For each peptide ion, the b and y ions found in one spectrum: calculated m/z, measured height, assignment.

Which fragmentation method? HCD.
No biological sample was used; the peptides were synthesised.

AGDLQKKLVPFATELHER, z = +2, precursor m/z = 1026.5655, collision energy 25
1. {175.119, 8} = y1
2. {244.093, 4} = b3
3. {357.177, 6} = b4
4. {441.220, 1} = y3
5. {485.235, 12} = b5
6. {554.305, 3} = y4
7. {613.330, 8} = b6
8. {741.425, 20} = b7
9. {784.451, 9} = y13²⁺
10. {848.481, 5} = y14²⁺
11. {854.509, 26} = b8
12. {905.023, 26} = y15²⁺
13. {953.578, 74} = b9
14. {962.536, 4} = y16²⁺
15. {1099.553, 100} = y9
16. {1198.621, 28} = y10
17. {1311.706, 26} = y11
18. {1439.801, 18} = y12
19. {1567.896, 4} = y13
20. {1611.911, 2} = b15

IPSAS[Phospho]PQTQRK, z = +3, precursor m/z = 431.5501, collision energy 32
1. {147.113, 17} = y1
2. {211.144, 11} = b2
3. {266.664, 10} = y4²⁺
4. {303.214, 9} = y2
5. {379.219, 100} = y6²⁺
6. {532.320, 58} = y4
7. {590.280, 35} = y10²⁺
8. {660.379, 14} = y5
9. {757.432, 76} = y6

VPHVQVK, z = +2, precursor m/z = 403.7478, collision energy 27
1. {147.113, 8} = y1
2. {197.128, 7} = b2
3. {246.181, 4} = y2
4. {305.687, 63} = y5²⁺
5. {334.187, 4} = b3
6. {354.214, 100} = y6²⁺
7. {374.240, 5} = y3
8. {473.308, 12} = y4
9. {561.314, 8} = b5
10. {610.367, 21} = y5
11. {660.383, 3} = b6
12. {707.420, 13} = y6

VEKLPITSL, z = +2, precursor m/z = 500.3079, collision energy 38
1. {132.102, 77} = y1
2. {219.134, 100} = y2
3. {229.118, 28} = b2
4. {320.182, 17} = y3
5. {357.213, 12} = b3
6. {433.266, 2} = y4
7. {470.297, 52} = b4
8. {530.318, 41} = y5
9. {567.350, 20} = b5
10. {643.403, 6} = y6
11. {680.434, 8} = b6
12. {771.497, 13} = y7
13. {781.482, 4} = b7
14. {900.540, 6} = y8